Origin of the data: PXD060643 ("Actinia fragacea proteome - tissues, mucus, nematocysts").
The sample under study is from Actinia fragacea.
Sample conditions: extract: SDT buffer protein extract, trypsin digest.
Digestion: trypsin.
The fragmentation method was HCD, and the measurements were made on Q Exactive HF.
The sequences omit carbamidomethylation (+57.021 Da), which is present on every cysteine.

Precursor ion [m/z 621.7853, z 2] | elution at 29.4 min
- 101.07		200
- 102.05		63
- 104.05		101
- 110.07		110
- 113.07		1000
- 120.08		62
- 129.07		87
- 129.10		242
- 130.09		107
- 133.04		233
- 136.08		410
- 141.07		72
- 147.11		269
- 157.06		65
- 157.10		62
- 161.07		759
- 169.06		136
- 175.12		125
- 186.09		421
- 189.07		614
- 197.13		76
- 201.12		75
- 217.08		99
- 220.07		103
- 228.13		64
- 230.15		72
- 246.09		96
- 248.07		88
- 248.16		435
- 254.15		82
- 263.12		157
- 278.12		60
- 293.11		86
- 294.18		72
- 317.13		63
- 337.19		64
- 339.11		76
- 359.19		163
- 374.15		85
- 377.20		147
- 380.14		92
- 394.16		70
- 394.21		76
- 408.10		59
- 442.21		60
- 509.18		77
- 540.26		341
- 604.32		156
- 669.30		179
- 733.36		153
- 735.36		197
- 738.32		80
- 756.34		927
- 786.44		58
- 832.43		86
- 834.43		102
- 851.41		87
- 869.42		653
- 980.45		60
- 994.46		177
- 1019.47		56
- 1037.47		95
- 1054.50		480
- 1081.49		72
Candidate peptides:
1. GMGQLSEYETK [near certain]
PTMs: none | Formula: C52H83N13O20S | Monoisotopic mass: 1241.5598 Da | Precursor error: -3.0 ppm | Intensity explained: 65% | From protein: Malate dehydrogenase (LOC116287870, A0A6P8H4G2) | Residues: 309-319 | Neutral mass: 1241.556 Da | Specificity: one end was not made by the enzyme | Residues whose order the peaks leave open: G1-M2
Assignments: 101.07 (imm. Q) | 102.05 (imm. E) | 104.05 (imm. M) | 129.10 (y1-H2O) | 130.09 (y1-NH3) | 136.08 (imm. Y) | 147.11 (y1) | 161.07 (a2) | 186.09 (internal GQ) | 189.07 (b2) | 201.12 (internal LS) | 217.08 (internal SE) | 230.15 (y2-H2O) | 246.09 (b3) | 248.16 (y2) | 293.11 (internal EY) | 317.13 (internal MGQ) | 359.19 (y3-H2O) | 374.15 (b4) | 377.20 (y3) | 380.14 (internal SEY) | 394.16 (internal YET) | 509.18 (internal SEYE) | 540.26 (y4) | 669.30 (y5) | 738.32 (y6-H2O) | 756.34 (y6) | 851.41 (y7-H2O) | 869.42 (y7) | 980.45 (y8-NH3) | 1037.47 (y9-NH3) | 1054.50 (y9)